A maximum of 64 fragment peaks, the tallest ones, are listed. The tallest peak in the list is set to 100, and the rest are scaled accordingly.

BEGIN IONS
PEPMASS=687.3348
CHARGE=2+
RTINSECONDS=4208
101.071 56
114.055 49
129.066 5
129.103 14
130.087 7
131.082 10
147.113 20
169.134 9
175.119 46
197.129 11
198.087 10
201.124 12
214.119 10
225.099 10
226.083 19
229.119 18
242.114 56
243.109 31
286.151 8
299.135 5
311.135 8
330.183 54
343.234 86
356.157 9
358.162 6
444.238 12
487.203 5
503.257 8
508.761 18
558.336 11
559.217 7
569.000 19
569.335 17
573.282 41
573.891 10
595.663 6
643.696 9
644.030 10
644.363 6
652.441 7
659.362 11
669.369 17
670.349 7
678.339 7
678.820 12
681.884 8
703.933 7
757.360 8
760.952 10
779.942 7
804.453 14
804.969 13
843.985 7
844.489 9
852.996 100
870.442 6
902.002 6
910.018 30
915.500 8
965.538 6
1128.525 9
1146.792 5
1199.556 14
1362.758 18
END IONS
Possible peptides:
  VEEELDRAQER | very high, 99%
Modified residues: none | Mass error: -2.3 ppm | Intensity explained: 32% | Measured neutral mass: 1372.655 Da | Termini: one end was not made by the enzyme | Order taken from the database: V1-E2, L5-D6, A8-E10
Interpreted peaks: 175.119 [y1]; 503.257 [y4]; 659.362 [y5]; 330.183 [y5(2+)]; 444.238 [y7(2+)]; 508.761 [y8(2+)]; 573.282 [y9(2+)]; 229.119 [b2]; 358.162 [b3]; 487.203 [b4]; 1199.556 [b10]; 286.151 [y2-H2O]; 757.360 [y6-NH3]; 870.442 [y7-NH3]; 1128.525 [y9-NH3]; 201.124 [a2]; 678.339 [prec-H2O(2+)]; 678.820 [prec-NH3(2+)]; 101.071 [Q immonium]

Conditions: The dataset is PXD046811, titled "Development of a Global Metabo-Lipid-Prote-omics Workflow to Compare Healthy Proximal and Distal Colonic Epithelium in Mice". Species: Mus musculus. Conditions of this sample: genotype: wild type; health: healthy. The peptides come from proteins digested with trypsin. Fragmentation: HCD; instrument: Q Exactive HF-X.